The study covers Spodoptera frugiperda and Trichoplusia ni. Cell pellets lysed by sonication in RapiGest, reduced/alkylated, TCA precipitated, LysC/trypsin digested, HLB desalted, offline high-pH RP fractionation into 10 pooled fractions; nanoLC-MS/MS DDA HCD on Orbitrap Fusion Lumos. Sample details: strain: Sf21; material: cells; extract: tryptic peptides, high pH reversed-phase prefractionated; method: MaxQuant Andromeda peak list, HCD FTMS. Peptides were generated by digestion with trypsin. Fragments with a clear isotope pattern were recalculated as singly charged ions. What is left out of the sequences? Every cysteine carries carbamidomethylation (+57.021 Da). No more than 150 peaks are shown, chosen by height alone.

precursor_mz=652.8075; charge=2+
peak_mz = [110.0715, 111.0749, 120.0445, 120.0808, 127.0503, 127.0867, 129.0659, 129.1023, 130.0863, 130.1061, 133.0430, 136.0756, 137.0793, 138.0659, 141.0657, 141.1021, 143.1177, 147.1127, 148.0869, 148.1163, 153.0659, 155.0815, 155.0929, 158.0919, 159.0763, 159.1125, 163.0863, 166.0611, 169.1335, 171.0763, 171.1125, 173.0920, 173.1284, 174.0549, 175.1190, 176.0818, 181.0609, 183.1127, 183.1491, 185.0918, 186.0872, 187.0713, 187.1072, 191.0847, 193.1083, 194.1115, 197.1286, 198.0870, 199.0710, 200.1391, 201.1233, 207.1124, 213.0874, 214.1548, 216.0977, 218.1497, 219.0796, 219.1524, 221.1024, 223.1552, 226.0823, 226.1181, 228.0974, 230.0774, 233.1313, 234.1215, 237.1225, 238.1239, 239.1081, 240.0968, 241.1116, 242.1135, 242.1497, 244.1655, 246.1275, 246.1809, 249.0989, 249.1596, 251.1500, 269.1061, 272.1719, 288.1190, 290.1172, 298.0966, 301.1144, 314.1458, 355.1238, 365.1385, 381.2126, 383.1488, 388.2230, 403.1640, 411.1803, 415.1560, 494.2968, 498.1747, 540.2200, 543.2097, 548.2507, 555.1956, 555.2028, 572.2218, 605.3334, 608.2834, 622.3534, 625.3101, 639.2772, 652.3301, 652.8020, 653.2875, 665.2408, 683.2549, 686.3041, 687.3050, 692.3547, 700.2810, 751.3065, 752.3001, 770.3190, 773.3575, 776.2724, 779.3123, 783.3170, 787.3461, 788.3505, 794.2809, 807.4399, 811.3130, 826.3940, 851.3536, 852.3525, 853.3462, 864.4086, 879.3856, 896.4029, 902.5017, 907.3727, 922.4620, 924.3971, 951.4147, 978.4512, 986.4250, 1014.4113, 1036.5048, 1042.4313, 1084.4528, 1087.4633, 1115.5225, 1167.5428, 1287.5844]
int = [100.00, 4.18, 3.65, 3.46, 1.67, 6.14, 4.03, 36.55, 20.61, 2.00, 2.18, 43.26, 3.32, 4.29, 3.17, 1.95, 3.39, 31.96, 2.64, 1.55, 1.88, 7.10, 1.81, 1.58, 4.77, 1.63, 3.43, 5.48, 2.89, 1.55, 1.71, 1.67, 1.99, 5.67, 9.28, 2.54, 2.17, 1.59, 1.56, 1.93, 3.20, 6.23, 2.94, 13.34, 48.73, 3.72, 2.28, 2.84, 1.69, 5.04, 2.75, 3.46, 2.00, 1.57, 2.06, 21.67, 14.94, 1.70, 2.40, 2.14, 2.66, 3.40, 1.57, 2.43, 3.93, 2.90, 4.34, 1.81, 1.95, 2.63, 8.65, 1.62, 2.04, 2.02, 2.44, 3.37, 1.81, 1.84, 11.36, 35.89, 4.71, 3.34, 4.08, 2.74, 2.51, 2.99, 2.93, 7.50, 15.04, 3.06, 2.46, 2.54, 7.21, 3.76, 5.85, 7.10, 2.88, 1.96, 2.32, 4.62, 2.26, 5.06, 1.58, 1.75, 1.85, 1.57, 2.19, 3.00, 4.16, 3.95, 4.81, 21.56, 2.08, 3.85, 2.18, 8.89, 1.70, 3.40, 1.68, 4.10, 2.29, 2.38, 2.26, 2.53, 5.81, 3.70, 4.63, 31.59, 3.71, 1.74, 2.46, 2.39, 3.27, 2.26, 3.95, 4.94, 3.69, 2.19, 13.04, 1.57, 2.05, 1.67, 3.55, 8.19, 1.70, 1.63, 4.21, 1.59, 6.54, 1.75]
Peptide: HMNDGQQLYAK (high, 99%)
PTMs: none
Peak annotations: 147.11 = y1, 218.15 = y2, 381.21 = y3, 494.30 = y4, 622.35 = y5, 807.44 = y7, 922.46 = y8, 1036.50 = y9, 1167.54 = y10, 269.11 = b2, 383.15 = b3, 498.17 = b4, 555.20 = b5, 683.25 = b6, 811.31 = b7, 924.40 = b8, 1087.46 = b9, 129.10 = y1-H2O, 130.09 = y1-NH3, 200.14 = y2-H2O, 201.12 = y2-NH3, 605.33 = y5-NH3, 365.14 = b3-H2O, 665.24 = b6-H2O, 794.28 = b7-NH3, 907.37 = b8-NH3, 241.11 = a2, 783.32 = a7, 896.40 = a8, 652.80 = precursor²⁺, 158.09 = int. GQ-CO, 186.09 = int. GQ, 214.15 = int. QL-CO, 230.08 = int. ND, 242.15 = int. QL, 301.11 = int. DGQ, 314.15 = int. GQQ, 415.16 = int. NDGQ, 110.07 = immonium H, 136.08 = immonium Y, 111.07 = immonium H 13C, 130.11 = y1-H2O 13C, 137.08 = immonium Y 13C, 148.12 = y1 13C, 219.15 = y2 13C, 242.11 = a2 13C